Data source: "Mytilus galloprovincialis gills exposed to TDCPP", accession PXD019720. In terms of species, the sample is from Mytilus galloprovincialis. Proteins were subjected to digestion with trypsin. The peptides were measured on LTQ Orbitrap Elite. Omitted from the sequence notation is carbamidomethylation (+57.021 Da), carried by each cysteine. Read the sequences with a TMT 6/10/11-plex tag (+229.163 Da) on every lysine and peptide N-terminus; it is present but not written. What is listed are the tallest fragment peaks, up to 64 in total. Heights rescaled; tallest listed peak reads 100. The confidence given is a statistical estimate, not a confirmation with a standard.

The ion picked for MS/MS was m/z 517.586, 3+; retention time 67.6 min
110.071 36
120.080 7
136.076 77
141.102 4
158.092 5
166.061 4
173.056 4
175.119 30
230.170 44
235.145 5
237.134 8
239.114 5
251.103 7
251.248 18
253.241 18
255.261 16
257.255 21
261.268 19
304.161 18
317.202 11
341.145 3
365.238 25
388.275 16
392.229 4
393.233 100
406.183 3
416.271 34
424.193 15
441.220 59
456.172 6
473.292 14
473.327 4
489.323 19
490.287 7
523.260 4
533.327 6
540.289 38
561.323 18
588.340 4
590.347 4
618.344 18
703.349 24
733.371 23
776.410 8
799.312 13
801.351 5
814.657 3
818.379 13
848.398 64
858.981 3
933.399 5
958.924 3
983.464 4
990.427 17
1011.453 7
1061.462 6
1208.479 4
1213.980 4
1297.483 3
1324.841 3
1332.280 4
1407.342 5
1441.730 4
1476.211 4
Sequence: YPAGDDYVHER (confidence 99%)
Modifications: only the fixed ones
Chemical formula: C66[13C]4H100N17[15N]O22
Calculated monoisotopic mass: 1549.7364 Da
Protein's organism: Mytilus galloprovincialis
Residues the ladder does not order: none
Annotated peaks: 175.119 (y1), 304.161 (y2), 441.220 (y3), 540.289 (y4), 703.349 (y5), 818.379 (y6), 933.399 (y7), 990.427 (y8), 1061.462 (y9), 393.233 (b1), 490.287 (b2), 561.323 (b3), 618.344 (b4), 733.371 (b5), 848.398 (b6), 1011.453 (b7), 158.092 (y1-NH3), 424.193 (y3-NH3), 523.260 (y4-NH3), 801.351 (y6-NH3), 365.238 (a1), 533.327 (a3), 590.347 (a4), 983.464 (a7), 173.056 (internal GD), 237.134 (internal VH), 341.145 (internal PAGD), 456.172 (internal PAGDD), 110.071 (H immonium), 136.076 (Y immonium), 230.170 (tag ion)